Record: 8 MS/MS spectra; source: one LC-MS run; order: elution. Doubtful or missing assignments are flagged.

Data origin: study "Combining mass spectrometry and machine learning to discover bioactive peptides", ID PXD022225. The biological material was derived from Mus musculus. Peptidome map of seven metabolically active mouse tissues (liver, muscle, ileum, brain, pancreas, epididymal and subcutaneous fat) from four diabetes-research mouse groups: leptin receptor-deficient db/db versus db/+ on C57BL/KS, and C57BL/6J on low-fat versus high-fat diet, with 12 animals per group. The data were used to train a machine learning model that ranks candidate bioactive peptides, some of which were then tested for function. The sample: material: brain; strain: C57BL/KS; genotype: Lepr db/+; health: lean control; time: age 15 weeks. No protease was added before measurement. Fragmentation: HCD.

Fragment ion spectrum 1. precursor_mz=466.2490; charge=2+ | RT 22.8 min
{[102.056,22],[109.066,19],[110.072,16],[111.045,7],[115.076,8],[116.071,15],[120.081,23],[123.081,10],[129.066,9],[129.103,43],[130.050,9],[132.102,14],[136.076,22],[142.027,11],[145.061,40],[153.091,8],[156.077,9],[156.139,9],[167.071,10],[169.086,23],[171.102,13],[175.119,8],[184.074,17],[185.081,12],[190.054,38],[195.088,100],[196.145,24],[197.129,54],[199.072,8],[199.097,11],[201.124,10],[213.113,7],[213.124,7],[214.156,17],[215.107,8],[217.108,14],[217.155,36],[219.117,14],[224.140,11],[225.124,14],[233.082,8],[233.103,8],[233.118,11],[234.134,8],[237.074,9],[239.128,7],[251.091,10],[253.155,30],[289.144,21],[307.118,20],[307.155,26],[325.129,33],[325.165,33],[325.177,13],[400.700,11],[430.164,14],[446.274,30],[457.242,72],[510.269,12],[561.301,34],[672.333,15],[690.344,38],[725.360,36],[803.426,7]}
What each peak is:
ion	m/z
y1 +L	132.10
y4 +GRT	446.27
y5 +D	561.30
y6 +E	690.34
y7 +L	803.43
b7++	400.70
y6-H2O	672.33
b2-H2O	224.14
b2-NH3	225.12
a2	214.16
p-H2O++	457.24
immonium E	102.06
Putative peptide: QLEDGRTL (0.95)
Mass error: +6.8 ppm | Precursor neutral mass: 930.483 Da

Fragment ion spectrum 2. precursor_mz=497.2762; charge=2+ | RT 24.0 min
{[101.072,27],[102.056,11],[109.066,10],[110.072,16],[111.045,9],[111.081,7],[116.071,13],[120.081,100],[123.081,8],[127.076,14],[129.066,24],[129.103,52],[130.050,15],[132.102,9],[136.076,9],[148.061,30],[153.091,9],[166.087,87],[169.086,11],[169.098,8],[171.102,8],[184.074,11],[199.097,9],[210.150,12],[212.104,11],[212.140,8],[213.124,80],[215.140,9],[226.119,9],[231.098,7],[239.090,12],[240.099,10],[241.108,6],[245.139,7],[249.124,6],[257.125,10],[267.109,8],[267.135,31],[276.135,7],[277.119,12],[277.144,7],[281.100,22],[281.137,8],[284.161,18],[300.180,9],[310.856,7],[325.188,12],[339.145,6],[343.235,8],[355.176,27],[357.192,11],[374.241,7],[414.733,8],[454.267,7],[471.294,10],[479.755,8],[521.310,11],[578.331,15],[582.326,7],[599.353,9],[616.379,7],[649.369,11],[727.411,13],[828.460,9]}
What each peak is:
ion	m/z
y1 +F	166.09
y2 +T	267.14
b3 +KTL	343.24
b4 +Q	471.29
b5 +Q	599.35
b5++	300.18
b6 +Q	727.41
b7 +T	828.46
b7++	414.73
y2-H2O	249.12
b2-H2O	212.14
b2-NH3	213.12
b4-NH3	454.27
b5-NH3	582.33
immonium Q	101.07
immonium F	120.08
Putative peptide: KTLQQQTF (0.85)
Mass error: +8.8 ppm | Precursor neutral mass: 992.538 Da

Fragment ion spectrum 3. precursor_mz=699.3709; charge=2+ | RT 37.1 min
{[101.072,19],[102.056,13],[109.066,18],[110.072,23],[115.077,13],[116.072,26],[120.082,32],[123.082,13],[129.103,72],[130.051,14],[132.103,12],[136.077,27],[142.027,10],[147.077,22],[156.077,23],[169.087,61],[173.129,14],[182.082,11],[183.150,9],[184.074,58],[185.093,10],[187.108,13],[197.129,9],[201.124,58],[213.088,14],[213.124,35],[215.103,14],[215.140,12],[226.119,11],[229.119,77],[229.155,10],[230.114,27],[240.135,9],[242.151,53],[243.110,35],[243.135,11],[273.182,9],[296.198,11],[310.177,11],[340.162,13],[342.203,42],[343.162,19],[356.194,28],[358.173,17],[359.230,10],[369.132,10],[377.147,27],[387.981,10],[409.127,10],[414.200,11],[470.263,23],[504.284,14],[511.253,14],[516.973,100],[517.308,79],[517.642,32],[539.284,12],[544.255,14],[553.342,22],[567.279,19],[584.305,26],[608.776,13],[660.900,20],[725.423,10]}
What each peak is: -
Putative peptide: unidentified
Precursor neutral mass: 1396.727 Da

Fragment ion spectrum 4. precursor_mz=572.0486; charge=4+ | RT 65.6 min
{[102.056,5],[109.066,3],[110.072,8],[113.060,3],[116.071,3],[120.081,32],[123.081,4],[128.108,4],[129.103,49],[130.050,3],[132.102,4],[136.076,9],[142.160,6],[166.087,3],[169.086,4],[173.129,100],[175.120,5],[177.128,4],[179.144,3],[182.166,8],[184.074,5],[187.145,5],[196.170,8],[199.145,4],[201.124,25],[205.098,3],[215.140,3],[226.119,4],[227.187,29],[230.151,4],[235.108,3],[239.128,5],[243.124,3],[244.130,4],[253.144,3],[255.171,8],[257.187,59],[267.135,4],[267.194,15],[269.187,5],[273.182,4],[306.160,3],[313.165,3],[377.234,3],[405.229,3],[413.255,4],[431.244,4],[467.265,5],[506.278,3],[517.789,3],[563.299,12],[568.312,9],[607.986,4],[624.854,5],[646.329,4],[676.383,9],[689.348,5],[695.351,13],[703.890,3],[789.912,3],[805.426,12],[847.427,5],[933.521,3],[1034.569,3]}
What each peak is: -
Putative peptide: none found
Precursor neutral mass: 2284.165 Da

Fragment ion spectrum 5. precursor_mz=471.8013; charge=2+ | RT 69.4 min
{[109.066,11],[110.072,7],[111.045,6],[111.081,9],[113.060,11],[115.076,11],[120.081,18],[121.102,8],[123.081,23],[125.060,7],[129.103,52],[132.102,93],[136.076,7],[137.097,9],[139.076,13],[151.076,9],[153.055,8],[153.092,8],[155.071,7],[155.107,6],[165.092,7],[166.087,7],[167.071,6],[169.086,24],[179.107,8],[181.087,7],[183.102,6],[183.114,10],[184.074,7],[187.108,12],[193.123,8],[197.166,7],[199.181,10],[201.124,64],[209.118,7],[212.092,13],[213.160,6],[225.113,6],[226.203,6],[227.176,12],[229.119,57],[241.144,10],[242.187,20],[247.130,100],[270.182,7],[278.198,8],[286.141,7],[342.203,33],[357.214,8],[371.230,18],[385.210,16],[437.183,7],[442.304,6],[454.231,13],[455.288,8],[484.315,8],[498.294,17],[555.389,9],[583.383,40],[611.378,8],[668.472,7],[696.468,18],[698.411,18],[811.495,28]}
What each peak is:
ion	m/z
y1 +I	132.10
y2 +D	247.13
b2 +LK	242.19
b3 +E	371.23
b5 +VL	583.38
b6 +L	696.47
b7 +D	811.50
y2-H2O	229.12
y3-H2O	342.20
y4-H2O	455.29
a5	555.39
a6	668.47
LL-CO internal	199.18
VL internal	213.16
LL internal	227.18
KEV internal	357.21
Putative peptide: LKEVLLDI (0.85)
Mass error: +8.8 ppm | Precursor neutral mass: 941.588 Da

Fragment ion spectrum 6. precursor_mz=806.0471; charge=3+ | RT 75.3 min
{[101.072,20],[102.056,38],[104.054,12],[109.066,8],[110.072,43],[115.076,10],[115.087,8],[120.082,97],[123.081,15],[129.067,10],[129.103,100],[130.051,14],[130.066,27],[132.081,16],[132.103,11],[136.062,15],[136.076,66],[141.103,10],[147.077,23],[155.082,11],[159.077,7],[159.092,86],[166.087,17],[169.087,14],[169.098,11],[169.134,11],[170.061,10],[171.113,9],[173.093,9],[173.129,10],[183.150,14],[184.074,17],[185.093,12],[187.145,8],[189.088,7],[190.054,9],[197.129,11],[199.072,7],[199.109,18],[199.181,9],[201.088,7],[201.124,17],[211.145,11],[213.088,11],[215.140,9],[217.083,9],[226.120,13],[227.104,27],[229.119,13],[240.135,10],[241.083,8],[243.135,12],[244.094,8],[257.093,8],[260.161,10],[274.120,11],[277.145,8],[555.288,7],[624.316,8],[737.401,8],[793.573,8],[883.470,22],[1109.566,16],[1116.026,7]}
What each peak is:
ion	m/z
y1 +Q	147.08
y2 +L	260.16
y7	883.47
y9 +PE	1109.57
y9++	555.29
b2 +WS	274.12
y1-H2O	129.07
y1-NH3	130.05
y2-NH3	243.14
PFEHL internal	624.32
PFEHLL internal	737.40
immonium Q	101.07
immonium E	102.06
immonium M	104.05
immonium H	110.07
immonium F	120.08
immonium W	159.09
Putative peptide: WSDSDQIKEAM[Oxidation]PEPFEHLLQ (0.90)
Mass error: +5.9 ppm | Precursor neutral mass: 2415.119 Da

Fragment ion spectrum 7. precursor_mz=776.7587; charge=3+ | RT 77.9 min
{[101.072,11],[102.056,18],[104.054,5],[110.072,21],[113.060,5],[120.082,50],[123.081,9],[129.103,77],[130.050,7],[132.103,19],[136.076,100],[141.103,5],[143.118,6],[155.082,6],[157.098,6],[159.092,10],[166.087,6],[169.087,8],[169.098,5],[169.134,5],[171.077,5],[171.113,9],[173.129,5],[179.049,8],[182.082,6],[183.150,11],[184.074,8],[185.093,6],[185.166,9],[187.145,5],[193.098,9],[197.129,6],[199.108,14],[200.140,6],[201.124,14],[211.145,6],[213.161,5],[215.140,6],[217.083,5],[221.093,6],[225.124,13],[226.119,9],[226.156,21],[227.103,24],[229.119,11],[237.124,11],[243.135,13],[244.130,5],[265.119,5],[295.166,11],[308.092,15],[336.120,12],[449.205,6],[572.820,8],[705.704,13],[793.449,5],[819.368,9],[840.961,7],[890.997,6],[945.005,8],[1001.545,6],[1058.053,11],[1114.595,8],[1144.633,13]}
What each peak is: -
Putative peptide: not identified
Precursor neutral mass: 2327.254 Da

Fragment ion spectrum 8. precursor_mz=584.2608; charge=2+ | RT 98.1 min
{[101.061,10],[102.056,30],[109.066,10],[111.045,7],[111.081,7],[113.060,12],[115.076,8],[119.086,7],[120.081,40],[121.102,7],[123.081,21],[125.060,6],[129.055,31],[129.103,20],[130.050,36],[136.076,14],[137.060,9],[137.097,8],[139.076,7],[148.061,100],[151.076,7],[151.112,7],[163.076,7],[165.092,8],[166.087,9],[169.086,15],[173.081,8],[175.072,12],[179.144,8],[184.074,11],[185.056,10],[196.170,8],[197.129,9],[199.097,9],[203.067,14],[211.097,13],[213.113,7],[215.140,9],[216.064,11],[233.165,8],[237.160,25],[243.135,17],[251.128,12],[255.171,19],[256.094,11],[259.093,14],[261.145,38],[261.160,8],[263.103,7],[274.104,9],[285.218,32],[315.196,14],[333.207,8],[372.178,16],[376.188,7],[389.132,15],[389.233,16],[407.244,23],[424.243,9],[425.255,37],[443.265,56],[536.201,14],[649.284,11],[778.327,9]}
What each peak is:
ion	m/z
y1 +E	148.06
y2 +L	261.15
b2 +DS	203.07
b3 +A	274.10
b4 +D	389.13
b5 +F	536.20
b6 +L	649.28
b7 +E	778.33
y1-H2O	130.05
y2-H2O	243.14
y3-H2O	372.18
b2-H2O	185.06
b3-H2O	256.09
a2	175.07
DFL internal	376.19
immonium E	102.06
immonium F	120.08
Putative peptide: DSADFLEELE (0.99)
Mass error: +7.8 ppm | Precursor neutral mass: 1166.507 Da